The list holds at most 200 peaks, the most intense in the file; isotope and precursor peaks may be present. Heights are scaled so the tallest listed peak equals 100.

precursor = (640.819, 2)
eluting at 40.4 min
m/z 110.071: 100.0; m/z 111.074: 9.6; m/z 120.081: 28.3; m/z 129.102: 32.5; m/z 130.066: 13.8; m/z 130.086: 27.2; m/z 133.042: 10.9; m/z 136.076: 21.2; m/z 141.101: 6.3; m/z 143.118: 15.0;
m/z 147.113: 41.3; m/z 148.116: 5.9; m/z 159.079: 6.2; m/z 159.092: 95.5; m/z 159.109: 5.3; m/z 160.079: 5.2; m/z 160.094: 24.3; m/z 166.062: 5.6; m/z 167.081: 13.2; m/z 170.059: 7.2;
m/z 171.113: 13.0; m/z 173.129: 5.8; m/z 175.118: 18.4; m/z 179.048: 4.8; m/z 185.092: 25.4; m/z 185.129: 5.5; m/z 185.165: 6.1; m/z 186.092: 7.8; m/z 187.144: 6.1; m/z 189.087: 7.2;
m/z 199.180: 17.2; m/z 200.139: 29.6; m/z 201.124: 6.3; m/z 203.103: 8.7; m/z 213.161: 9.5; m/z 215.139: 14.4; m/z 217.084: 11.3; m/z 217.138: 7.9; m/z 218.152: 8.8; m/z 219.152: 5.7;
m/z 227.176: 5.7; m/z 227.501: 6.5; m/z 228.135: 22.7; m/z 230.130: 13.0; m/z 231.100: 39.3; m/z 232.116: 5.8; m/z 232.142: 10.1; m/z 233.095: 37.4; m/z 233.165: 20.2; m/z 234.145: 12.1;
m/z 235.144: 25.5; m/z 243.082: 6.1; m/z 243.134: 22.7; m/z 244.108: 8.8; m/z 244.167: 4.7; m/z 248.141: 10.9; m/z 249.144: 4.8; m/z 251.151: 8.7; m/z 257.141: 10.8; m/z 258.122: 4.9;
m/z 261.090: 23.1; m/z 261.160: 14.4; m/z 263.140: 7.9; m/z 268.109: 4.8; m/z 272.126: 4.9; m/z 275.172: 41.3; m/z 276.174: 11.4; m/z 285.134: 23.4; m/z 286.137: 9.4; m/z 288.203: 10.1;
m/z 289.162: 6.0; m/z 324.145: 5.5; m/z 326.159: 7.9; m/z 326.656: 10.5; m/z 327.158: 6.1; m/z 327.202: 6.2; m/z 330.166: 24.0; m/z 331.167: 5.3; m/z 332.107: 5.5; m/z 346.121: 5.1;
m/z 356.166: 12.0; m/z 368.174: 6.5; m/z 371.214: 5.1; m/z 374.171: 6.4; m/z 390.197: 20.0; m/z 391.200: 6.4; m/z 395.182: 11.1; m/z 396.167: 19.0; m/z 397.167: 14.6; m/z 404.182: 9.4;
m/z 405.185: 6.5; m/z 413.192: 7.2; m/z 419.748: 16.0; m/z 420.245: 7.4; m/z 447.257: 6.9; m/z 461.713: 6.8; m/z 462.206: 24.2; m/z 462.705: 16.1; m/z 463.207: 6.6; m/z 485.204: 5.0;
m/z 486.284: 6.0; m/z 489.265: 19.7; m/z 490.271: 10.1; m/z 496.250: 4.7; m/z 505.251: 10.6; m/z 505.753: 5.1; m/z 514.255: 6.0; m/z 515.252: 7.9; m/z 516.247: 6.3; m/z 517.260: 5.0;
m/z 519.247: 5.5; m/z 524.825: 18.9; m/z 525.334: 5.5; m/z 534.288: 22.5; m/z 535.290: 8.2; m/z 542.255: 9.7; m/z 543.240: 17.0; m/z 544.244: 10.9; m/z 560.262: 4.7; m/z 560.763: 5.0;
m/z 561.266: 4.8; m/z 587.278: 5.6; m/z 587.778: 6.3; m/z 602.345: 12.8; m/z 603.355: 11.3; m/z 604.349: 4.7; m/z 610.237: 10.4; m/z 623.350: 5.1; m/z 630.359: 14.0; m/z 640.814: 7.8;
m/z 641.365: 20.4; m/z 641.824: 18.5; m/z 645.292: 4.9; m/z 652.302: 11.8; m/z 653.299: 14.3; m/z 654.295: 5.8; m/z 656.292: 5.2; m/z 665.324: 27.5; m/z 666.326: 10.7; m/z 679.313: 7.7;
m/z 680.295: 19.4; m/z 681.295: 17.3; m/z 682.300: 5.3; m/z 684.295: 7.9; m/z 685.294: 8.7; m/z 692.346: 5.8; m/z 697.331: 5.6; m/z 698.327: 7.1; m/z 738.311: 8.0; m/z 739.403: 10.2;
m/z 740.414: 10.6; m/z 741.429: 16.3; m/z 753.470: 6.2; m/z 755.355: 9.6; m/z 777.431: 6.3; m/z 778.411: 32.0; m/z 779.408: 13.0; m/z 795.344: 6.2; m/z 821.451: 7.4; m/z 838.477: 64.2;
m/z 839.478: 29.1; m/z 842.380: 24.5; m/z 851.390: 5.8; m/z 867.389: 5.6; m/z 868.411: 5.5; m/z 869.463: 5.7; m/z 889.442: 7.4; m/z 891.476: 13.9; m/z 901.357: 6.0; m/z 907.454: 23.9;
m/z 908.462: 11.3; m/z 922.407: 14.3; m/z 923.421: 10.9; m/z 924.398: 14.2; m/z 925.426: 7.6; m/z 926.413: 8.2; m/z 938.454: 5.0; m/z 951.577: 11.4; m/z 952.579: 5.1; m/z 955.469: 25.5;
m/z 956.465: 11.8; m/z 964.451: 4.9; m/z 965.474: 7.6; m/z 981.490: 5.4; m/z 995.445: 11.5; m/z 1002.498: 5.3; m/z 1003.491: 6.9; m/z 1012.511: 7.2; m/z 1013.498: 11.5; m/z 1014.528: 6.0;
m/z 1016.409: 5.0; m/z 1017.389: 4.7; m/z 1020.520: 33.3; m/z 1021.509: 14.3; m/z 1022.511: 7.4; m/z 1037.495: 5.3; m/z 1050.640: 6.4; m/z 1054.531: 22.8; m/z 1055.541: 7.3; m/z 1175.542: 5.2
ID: EMLELMSNVSK
Match confidence: 0.99
Molecular formula: C53H93N13O19S2
Share of listed intensity explained: 15%
Bonds covered: 8 of 10
Residues the ladder does not order: E1-M2, N8-V9
Marked peaks:
ion	m/z
y1	147.113
a2	233.095
y1-H2O	129.102
y7	778.411
y6	665.324
y1-NH3	130.086
y8	907.454
b2	261.090
y5	534.288
y7 isotope	779.408
y2	234.145
b3-H2O	356.166
y8 isotope	908.462
y6 isotope	666.326
y5 isotope	535.290
parent(2+)	640.814
y8-H2O	889.442
y4	447.257
b3	374.171
b2-H2O	243.082
y1 isotope	148.116
y5-NH3	517.260
b4-H2O	485.204
Apparently also in the isolation window: QFHFHWGITDDC(+57.02)GSEHLVDGAK, charge 4, m/z 639.79; its peaks: y2 218.152, y3 275.172, y4 390.197, b3 413.192, y5 489.265, b4 560.262, y10 1012.511

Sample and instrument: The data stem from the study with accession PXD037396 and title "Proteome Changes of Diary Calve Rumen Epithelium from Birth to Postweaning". Origin (species): Bos taurus. Conditions of this sample: strain: Holstein; material: rumen epithelium. Proteins were digested with trypsin. Precursors were fragmented using HCD; instrument: Q Exactive HF.